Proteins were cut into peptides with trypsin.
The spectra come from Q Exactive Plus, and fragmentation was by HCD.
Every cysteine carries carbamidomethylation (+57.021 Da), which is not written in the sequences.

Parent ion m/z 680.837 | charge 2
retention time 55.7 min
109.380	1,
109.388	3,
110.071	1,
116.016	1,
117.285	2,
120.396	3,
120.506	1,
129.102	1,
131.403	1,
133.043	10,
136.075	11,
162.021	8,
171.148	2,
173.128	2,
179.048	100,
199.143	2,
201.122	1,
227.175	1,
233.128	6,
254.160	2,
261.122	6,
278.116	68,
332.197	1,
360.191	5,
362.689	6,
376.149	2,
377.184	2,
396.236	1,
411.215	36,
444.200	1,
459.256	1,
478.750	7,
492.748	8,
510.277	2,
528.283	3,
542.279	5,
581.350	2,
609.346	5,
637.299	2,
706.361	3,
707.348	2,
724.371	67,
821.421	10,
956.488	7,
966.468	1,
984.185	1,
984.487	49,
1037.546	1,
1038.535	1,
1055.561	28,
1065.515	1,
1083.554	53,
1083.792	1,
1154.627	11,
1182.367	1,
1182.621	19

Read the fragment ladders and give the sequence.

The precursor sits at m/z 680.837 with charge 2+, so the neutral mass is 1359.659 Da.

The y ions, taken from the C-terminus, build up from water plus a proton (19.018):
y1 179.048: +160.030 = C(+57.02)
y2 278.116: +99.068 = V
y3 377.184: +99.068 = V
y5 637.299: +260.115 = perhaps L/I + M(+15.99), or P + Y (order unknown)
Remaining mass between the last y ion and MH+: 723.37 = an unresolved gap

b-ion series, N-terminus onward, starting at 1.007 (a proton):
b2 254.160: +253.153 = perhaps P + R (order unknown)
b4 396.236: +142.076 = a gap consistent with A + A
b5 510.277: +114.041 = N
b6 609.346: +99.069 = V
b7 724.371: +115.025 = D
b8 821.421: +97.050 = P
b9 984.487: +163.066 = Y
b10 1083.554: +99.067 = V
b11 1182.621: +99.067 = V
MH+ minus water minus the last b ion: 160.04 = C(+57.02)

Partial sequence: [253.153 Da][142.076 Da]NVDPYVVC.

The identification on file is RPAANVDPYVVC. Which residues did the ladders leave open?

253.153: RP, 253.154 by calculation
142.076: AA, 142.074 by calculation
Peptide mass: 1359.661 Da (calculated).

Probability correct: 99%
Interpreted peaks:
y1	179.048
y2	278.116
y3	377.184
y5	637.299
b2	254.160
b4	396.236
b5	510.277
b6	609.346
b7	724.371
b7^2+	362.689
b8	821.421
b8^2+	411.215
b9	984.487
b9^2+	492.748
b10	1083.554
b10^2+	542.279
b11	1182.621
b7-18	706.361
b7-17	707.348
b9-18	966.468
a6	581.350
a9	956.488
a10	1055.561
a11	1154.627
int(VV-28)	171.148
int(VV)	199.143
int(PY-28)	233.128
int(PY)	261.122
int(PYV)	360.191
int(DPY)	376.149
int(PYVV)	459.256
imm(C(cam))	133.043
imm(Y)	136.075